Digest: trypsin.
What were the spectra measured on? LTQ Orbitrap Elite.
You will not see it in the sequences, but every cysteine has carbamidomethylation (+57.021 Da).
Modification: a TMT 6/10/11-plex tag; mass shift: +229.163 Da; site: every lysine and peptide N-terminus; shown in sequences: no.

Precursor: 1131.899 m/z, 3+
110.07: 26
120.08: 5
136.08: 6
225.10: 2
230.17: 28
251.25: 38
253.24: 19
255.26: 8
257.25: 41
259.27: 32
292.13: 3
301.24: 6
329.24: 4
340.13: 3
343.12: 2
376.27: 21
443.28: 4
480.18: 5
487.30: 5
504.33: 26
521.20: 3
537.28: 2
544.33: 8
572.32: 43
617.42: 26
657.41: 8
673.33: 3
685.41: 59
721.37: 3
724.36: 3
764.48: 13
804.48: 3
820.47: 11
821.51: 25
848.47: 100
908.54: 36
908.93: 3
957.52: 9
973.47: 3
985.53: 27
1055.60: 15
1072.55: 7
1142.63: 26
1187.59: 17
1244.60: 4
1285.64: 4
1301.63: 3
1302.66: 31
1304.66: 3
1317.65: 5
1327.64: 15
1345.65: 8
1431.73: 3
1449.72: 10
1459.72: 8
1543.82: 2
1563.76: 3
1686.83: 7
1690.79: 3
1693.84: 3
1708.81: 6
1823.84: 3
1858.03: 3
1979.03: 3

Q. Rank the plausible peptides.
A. VNEIYHSDGTLLDGSNFCSFSGFLQK (prob. 99%)

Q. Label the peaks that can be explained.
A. 376.27 = y1, 504.33 = y2, 617.42 = y3, 764.48 = y4, 821.51 = y5, 908.54 = y6, 1055.60 = y7, 1142.63 = y8, 1302.66 = y9, 329.24 = b1, 443.28 = b2, 572.32 = b3, 685.41 = b4, 848.47 = b5, 985.53 = b6, 1072.55 = b7, 1187.59 = b8, 1244.60 = b9, 1345.65 = b10, 673.33 = b10++, 1686.83 = b13, 487.30 = y2-NH3, 804.48 = y5-NH3, 1285.64 = y9-NH3, 1431.73 = y10-H2O, 1690.79 = y13-NH3, 1327.64 = b10-H2O, 301.24 = a1, 544.33 = a3, 657.41 = a4, 820.47 = a5, 1317.65 = a10, 225.10 = int. HS, 292.13 = int. FSG, 340.13 = int. HSD, 110.07 = imm H, 120.08 = imm F, 136.08 = imm Y, 230.17 = tag ion

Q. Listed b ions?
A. b1, b2, b3, b4, b5, b6, b7, b8, b9, b10 and b13.

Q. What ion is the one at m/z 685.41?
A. It is b4 at m/z 685.41: the first 4 residues (VNEI), charge 1+.